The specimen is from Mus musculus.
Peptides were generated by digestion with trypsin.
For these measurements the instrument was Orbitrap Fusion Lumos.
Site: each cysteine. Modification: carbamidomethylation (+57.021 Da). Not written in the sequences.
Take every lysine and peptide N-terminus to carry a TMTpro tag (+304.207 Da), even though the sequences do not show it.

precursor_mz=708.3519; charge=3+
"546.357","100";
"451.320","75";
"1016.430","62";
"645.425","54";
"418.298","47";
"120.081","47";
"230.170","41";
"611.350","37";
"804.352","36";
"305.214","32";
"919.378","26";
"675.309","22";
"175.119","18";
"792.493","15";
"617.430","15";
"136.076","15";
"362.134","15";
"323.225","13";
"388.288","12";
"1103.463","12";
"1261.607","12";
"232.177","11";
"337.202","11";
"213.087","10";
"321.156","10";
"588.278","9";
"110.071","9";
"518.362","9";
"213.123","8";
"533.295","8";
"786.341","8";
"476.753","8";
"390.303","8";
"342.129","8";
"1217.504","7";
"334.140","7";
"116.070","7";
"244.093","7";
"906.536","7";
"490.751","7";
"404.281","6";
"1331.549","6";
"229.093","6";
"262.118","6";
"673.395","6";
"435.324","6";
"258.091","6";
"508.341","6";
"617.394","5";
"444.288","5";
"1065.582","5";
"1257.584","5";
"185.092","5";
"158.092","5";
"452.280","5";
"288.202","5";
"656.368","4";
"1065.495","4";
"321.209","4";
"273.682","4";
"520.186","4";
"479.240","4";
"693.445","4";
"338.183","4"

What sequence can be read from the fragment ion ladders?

At charge 3+, a precursor m/z of 708.3519 gives a neutral mass of 2122.034 Da.

Take water plus a proton (19.018) as the start and read the y series from the C-terminus:
y1 175.119: +156.101 = R
y2 338.183: +163.064 = Y
y4 588.278: +250.095 = perhaps S + Y (order unknown)
y5 675.309: +87.031 = S
y6 804.352: +129.043 = E
y7 919.378: +115.026 = D
y8 1016.430: +97.052 = P
y9 1103.463: +87.033 = S
y10 1217.504: +114.041 = N
y11 1331.549: +114.045 = N
MH+ - last y ion: 791.49 = an unread stretch

With a proton (1.007) as the starting point, the b ladder from the N-terminus reads:
b1 418.298: +417.291 = L/I with the terminal +304.21
b2 546.357: +128.059 = Q
b3 645.425: +99.068 = V
b4 792.493: +147.068 = F
b5 906.536: +114.043 = N

These steps get as far as LQVFNNSPDES{250.095}YR, leaving the gaps open. Any L could be I.

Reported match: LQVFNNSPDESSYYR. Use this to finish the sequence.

The gap of 250.095 is SY, calculated 250.095.
Total: 2122.029 Da calculated, 2122.034 Da from the precursor.

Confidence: high
Ion assignments:
- y1, 175.119
- y2, 338.183
- y4, 588.278
- y5, 675.309
- y6, 804.352
- y7, 919.378
- y8, 1016.430
- y9, 1103.463
- y10, 1217.504
- y11, 1331.549
- b1, 418.298
- b2, 546.357
- b3, 645.425
- b4, 792.493
- b5, 906.536
- y1-NH3, 158.092
- y2-NH3, 321.156
- y6-H2O, 786.341
- a1, 390.303
- a2, 518.362
- a3, 617.430
- SP internal, 185.092
- PD internal, 213.087
- NN internal, 229.093
- FN internal, 262.118
- PDE internal, 342.129
- imm F, 120.081
- imm Y, 136.076
- whole tag, 305.214